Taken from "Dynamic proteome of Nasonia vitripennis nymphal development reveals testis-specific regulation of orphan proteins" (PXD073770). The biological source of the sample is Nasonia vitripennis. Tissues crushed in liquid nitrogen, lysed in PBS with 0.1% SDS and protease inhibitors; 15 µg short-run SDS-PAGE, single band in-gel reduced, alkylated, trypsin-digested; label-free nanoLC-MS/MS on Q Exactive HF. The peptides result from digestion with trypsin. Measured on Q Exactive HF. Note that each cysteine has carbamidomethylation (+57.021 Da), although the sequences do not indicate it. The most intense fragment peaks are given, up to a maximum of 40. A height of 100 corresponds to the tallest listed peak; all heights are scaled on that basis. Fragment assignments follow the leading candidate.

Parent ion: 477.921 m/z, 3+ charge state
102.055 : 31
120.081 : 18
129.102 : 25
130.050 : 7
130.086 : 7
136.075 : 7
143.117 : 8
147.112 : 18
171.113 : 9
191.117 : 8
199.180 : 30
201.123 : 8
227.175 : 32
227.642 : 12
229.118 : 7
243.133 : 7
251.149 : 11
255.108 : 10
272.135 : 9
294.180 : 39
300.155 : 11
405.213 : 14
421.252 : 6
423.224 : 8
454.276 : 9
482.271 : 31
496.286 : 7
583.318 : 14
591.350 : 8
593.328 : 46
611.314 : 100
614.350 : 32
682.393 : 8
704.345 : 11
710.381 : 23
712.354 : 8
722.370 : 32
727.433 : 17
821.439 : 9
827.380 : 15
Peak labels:
- y1+ +K, 147.112
- y2+ +F, 294.180
- y3+ +E, 423.224
- y5+ +GL, 593.328
- y6+ +E, 722.370
- y7+ +V, 821.439
- b2+ +DR, 272.135
- b4+ +PL, 482.271
- b5+ +E, 611.314
- b6+ +V, 710.381
- y1-H2O+, 129.102
- y1-NH3+, 130.086
- y3-H2O+, 405.213
- b2-NH3+, 255.108
- a4+, 454.276
- a5+, 583.318
- GL-CO internal, 143.117
- GL internal, 171.113
- EV-CO internal, 201.123
- EV internal, 229.118
- LE internal, 243.133
- EGL internal, 300.155
- RPLE internal, 496.286
- E immonium, 102.055
- F immonium, 120.081
Proposed peptide: DRPLEVEGLEFK
Probability: 99%
Mods: none
Calculated mass: 1430.7405 Da
Explained intensity: 70%
Cleavages seen: 8 of 11
Measured neutral mass: 1430.741 Da
Order not fixed by the main ion series: D1-R2, P3-L4, G8-L9